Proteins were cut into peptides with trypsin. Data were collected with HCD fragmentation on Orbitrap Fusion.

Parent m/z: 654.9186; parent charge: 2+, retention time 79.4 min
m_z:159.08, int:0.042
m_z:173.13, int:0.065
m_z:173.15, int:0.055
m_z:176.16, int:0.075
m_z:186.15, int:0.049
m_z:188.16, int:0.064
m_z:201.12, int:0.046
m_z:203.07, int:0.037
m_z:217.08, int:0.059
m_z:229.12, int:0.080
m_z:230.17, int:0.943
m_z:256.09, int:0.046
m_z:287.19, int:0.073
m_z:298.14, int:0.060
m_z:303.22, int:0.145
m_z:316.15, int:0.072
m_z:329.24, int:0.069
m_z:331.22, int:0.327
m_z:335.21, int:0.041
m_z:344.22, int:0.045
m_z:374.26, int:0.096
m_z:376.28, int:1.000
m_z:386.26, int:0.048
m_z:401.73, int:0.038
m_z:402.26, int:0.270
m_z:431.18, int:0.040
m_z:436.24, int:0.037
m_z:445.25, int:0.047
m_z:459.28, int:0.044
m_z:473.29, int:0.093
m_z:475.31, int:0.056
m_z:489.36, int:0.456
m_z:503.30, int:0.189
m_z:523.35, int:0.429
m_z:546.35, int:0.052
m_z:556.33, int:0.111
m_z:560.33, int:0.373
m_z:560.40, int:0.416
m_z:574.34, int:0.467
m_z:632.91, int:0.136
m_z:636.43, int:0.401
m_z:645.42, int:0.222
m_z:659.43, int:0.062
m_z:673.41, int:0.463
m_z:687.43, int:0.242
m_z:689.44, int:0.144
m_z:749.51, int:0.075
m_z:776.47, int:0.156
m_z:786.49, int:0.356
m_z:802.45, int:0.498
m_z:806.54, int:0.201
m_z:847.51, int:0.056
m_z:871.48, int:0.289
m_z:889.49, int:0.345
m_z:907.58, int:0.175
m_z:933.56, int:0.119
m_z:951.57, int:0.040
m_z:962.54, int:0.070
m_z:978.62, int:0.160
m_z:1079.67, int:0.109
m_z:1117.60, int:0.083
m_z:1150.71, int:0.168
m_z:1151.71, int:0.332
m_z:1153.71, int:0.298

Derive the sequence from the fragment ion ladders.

Precursor m/z 654.9186 at 2+ works out to 1307.823 Da neutral mass.

The y series goes from the C-terminus, and its starting value is water plus a proton (19.018):
y1 376.28: +357.26 = K(+229.16)
y2 523.35: +147.07 = F
y3 636.43: +113.08 = L/I
y4 749.51: +113.08 = L/I
y5 806.54: +57.03 = G
y6 907.58: +101.04 = T
y7 978.62: +71.04 = A
Intact peptide (MH+) less the final y ion: 330.21 = T with the terminal +229.16

Starting from a proton (1.007), the b series reads from the N-terminus:
b1 331.22: +330.21 = T with the terminal +229.16
b2 402.26: +71.04 = A
b3 503.30: +101.04 = T
b4 560.33: +57.03 = G
b5 673.41: +113.08 = L/I
b6 786.49: +113.08 = L/I
b7 933.56: +147.07 = F
The gap from the last b ion to the whole peptide (MH+, less water) is 357.26, which corresponds to K(+229.16)

The matched peptide reads (+229.16)-TATGILFK(+229.16) and has a calculated mass of 1307.822 Da. The ladders do not distinguish L from I.

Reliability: 99%
Ions assigned: y1+ +K(+229.16) 376.28, y2+ +F 523.35, y3+ +L 636.43, y4+ +I 749.51, y5+ +G 806.54, y6+ +T 907.58, y7+ +A 978.62, b1+ +(+229.16)-T 331.22, b2+ +A 402.26, b3+ +T 503.30, b4+ +G 560.33, b5+ +I 673.41, b6+ +L 786.49, b7+ +F 933.56, a1+ 303.22, a2+ 374.26, a3+ 475.31, a5+ 645.42, int(TG) 159.08, intact tag 230.17
Probable second peptide in the scan: (+229.16)-VGSTIDSIDASEALK(+229.16), charge 3, m/z 655.37; its peaks: b2+ 386.26, b3+ 473.29, y2+ 489.36, y3+ 560.40, b4+ 574.34, b5+ 687.43, y4+ 689.44, y5+ 776.47, b6+ 802.45, y6+ 847.51, b7+ 889.49, y7+ 962.54, b9+ 1117.60